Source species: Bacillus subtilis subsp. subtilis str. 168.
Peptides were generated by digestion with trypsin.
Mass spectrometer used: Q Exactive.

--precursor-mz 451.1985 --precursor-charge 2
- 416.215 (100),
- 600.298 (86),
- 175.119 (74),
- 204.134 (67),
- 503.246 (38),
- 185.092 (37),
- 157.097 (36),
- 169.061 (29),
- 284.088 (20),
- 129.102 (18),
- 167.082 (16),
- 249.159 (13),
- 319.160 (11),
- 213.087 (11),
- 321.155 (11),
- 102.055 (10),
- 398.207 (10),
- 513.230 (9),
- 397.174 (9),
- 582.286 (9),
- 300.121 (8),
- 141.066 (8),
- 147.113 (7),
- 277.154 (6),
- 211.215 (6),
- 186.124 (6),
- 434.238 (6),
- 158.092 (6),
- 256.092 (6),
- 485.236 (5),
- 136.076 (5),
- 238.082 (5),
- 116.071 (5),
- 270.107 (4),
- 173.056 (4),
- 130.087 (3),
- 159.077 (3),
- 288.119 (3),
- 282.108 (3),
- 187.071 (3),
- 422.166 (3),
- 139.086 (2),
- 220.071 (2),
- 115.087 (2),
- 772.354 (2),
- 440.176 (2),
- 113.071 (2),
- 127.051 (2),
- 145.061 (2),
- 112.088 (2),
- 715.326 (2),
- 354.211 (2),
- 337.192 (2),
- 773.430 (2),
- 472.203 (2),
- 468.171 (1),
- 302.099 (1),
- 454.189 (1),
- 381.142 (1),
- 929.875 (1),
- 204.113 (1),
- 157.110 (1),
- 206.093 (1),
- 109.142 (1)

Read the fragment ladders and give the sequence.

The precursor has m/z 451.1985 and charge 2+, which gives a neutral mass of 900.382 Da.

y fragments, read from the C-terminus, starting with one water and one proton (19.018):
y1 147.113: +128.095 = K
y2 204.134: +57.021 = G
y3 319.160: +115.026 = D
y4 416.215: +97.055 = P
y5 503.246: +87.031 = S
y6 600.298: +97.052 = P
y7 715.326: +115.028 = D
y8 772.354: +57.028 = G
Difference between MH+ and the last y ion: 129.04 = E

Take a proton (1.007) as the start and read the b series from the N-terminus:
b? 187.071: +186.064 = a gap that could be W, or A + D, or E + G
b? 302.099: +115.028 = D

The match is EGDPSPDGK (calculated mass 900.382 Da).

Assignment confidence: secure
Peak annotations:
- y1, 147.113
- y2, 204.134
- y3, 319.160
- y4, 416.215
- y5, 503.246
- y6, 600.298
- y7, 715.326
- y8, 772.354
- b2, 187.071
- b3, 302.099
- y1-H2O, 129.102
- y1-NH3, 130.087
- y2-H2O, 186.124
- y4-H2O, 398.207
- y5-H2O, 485.236
- y6-H2O, 582.286
- b2-H2O, 169.061
- b3-H2O, 284.088
- b4-H2O, 381.142
- b5-H2O, 468.171
- a1, 102.055
- a2, 159.077
- int(GD-CO), 145.061
- int(PS-CO), 157.097
- int(PS-H2O), 167.082
- int(GD), 173.056
- int(PS), 185.092
- int(DP), 213.087
- int(GDP), 270.107
- int(DPS-H2O), 282.108
- int(DPS), 300.121
- int(DPSP), 397.174